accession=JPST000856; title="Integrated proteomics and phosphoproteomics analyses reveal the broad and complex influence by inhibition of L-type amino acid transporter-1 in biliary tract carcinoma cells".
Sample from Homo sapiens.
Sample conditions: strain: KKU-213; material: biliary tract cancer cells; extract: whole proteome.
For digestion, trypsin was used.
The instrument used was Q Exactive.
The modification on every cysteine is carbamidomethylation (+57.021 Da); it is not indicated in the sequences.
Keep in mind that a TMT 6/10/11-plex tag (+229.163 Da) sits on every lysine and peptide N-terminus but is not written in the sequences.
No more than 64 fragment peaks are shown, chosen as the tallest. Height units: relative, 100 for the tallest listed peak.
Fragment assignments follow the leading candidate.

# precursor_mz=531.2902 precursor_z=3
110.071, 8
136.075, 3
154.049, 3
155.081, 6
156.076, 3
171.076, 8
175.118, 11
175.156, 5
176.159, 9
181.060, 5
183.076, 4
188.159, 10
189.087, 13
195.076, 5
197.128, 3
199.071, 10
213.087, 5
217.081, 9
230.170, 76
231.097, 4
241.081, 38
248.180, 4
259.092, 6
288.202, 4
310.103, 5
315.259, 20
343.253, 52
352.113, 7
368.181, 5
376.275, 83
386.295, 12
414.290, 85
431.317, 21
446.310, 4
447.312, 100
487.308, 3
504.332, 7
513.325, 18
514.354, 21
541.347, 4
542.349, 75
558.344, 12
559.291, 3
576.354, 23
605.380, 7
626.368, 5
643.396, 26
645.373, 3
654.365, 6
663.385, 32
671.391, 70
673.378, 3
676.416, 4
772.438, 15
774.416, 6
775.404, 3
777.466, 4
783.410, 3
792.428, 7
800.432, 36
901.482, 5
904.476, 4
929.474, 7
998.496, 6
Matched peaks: 376.275 y1 +K, 447.312 y2 +A, 576.354 y3 +E, 663.385 y4 +S, 792.428 y5 +E, 343.253 b1 +L, 414.290 b2 +A, 542.349 b3 +Q, 671.391 b4 +E, 800.432 b5 +E, 929.474 b6 +E, 558.344 y3-H2O, 645.373 y4-H2O, 774.416 y5-H2O, 775.404 y5-NH3, 654.365 b4-NH3, 783.410 b5-NH3, 998.496 b7-H2O, 315.259 a1, 386.295 a2, 514.354 a3, 643.396 a4, 772.438 a5, 901.482 a6, 189.087 int. ES-CO, 199.071 int. ES-H2O, 217.081 int. ES, 231.097 int. EE-CO, 241.081 int. EE-H2O, 259.092 int. EE, 230.170 intact tag
Suggested sequence: LAQEEESEAK, confident, 99%
Modifications: only the fixed ones | Elemental formula: C62[13C]8H116N14[15N]2O25 | Precursor mass error: -1.2 ppm | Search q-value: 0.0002 | Source protein: Pescadillo homolog (PES1, O00541) | Species: Homo sapiens | Measured neutral mass: 1590.849 Da